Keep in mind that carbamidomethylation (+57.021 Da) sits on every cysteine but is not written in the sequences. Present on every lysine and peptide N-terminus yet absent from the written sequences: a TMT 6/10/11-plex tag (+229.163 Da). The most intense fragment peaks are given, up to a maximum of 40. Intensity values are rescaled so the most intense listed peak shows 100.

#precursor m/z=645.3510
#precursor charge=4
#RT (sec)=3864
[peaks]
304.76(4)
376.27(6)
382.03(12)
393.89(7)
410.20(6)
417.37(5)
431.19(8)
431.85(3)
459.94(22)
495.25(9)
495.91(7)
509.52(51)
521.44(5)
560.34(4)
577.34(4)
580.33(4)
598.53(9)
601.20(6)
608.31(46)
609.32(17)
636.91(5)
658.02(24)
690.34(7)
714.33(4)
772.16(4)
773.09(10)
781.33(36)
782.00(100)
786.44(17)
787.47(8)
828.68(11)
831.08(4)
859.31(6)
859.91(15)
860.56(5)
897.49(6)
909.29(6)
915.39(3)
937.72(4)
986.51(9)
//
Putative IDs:
1) GSPHPGVGVPTYYNHPEALK (0.99)
Formula: C113[13C]8H182N28[15N]2O32
Monoisotopic mass: 2577.3746 Da
Error: +0.1 ppm
Matched intensity: 59%
From protein: Mitotic deacetylase-associated SANT domain protein (MIDEAS, Q6PJG2)
Taxon: Homo sapiens
Peak assignments:
- 376.27: y1
- 560.34: y3
- 786.44: y5
- 393.89: y5 2+
- 781.33: y11 2+
- 831.08: y12 2+
- 859.91: y13 2+
- 909.29: y14 2+
- 937.72: y15 2+
- 986.51: y16 2+
- 658.02: y16 3+
- 304.76: b4 2+
- 382.03: b6 2+
- 431.19: b7 2+
- 459.94: b8 2+
- 509.52: b9 2+
- 828.68: b14 2+
- 598.53: b15 3+
- 580.33: a4
- 608.31: b4 or b11 2+
- 787.47: y5 isotope

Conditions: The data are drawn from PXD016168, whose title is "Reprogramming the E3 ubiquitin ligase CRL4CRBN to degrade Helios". Taxon: Homo sapiens. Recorded for this sample: run type: fraction series; strain: Jurkat; material: cells; health: T-cell acute lymphoblastic leukemia cell line; time: 4 hours; tmt channels: vehicle (DMSO) x3, ALV1 1 µM, ALV2 1 µM; fraction: 5. Digestion: trypsin. Instrument: Orbitrap Fusion Lumos (fragmentation by CID). Fragment masses are of low resolution, good to about 0.5 m/z.